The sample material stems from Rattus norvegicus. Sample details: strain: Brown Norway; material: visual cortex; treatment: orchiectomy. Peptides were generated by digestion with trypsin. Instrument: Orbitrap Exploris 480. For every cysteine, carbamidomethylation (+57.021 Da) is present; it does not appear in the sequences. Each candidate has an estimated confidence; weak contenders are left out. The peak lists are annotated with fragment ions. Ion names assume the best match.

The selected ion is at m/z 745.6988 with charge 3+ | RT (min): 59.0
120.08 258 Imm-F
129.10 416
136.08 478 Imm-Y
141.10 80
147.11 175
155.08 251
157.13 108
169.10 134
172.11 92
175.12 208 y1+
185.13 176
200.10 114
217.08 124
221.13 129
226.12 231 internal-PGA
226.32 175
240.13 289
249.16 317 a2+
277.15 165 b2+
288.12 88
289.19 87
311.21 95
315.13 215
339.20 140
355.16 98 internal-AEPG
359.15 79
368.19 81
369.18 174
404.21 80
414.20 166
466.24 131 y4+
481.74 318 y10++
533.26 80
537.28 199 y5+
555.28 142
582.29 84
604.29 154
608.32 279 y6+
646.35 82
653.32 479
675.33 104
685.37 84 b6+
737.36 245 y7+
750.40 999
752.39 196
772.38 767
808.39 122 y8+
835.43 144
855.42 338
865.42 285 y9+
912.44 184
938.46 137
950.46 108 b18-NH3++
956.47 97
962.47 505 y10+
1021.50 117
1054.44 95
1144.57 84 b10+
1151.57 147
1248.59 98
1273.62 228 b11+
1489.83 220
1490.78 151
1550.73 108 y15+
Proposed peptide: LYLASHPQYAEPGAEAAFSGR
Confidence: 0.99
Calculated mass: 2234.0756 Da | Precursor error: -0.5 ppm | Explained intensity: 35% | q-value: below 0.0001 | Observed mass: 2234.075 Da | Stretches of unproven order: L1-Y2, L3-H6, P7-A10, F18-G20